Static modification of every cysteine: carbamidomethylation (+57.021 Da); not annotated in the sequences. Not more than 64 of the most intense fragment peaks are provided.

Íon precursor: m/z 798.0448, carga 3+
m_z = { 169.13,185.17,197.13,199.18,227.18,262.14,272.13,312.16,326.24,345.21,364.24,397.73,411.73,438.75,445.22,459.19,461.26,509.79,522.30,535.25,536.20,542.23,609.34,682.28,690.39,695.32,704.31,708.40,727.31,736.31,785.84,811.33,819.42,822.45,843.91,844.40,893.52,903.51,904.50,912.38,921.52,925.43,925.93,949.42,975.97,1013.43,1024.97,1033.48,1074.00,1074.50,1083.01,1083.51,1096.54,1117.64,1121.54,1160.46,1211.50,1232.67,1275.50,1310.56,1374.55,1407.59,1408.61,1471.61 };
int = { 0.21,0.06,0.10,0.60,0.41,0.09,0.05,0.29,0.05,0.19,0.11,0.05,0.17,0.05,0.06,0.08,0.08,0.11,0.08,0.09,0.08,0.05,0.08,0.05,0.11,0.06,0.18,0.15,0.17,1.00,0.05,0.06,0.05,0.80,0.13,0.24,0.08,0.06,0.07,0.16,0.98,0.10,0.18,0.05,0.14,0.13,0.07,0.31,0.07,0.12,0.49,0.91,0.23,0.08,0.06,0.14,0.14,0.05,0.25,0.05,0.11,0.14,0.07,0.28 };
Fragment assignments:
  262.14 y2
  535.25 y4
  682.28 y5
  811.33 y6
  912.38 y7
  1013.43 y8
  1160.46 y9
  1275.50 y10
  1374.55 y11
  1471.61 y12
  736.31 y12^2+
  785.84 y13^2+
  227.18 b2
  364.24 b3
  522.30 b5
  609.34 b6
  708.40 b7
  822.45 b8
  411.73 b8^2+
  921.52 b9
  461.26 b9^2+
  509.79 b10^2+
  1117.64 b11
  1232.67 b12
  949.42 y8-CH4SO
  1310.56 y11-CH4SO
  704.31 y12-CH4SO^2+
  727.31 y12-H2O^2+
  690.39 b7-H2O
  903.51 b9-H2O
  199.18 a2
  893.52 a9
  169.13 int. VP-CO
  197.13 int. VP
  312.16 int. PVD
  459.19 int. PVDM[+15.9949]
  904.50 b9-H2O iso1
Best match: LLHSASVNVPVDM[+15.9949]TTEM[+15.9949]SWDK (99%)
Modified residues: oxidation on M13 and oxidation on M17; Formula: C102H162N26O36S2; Calculated monoisotopic mass: 2391.1086 Da; Explained intensity: 65%; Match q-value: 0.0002; Measured neutral mass: 2391.113 Da; Residues the ladder does not order: S4-A5, S18-W19, D20-K21

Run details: The study's record names Caenorhabditis briggsae and Pristionchus pacificus. Enzyme used for proteolysis: trypsin. Fragmentation: HCD; instrument: Q Exactive Plus.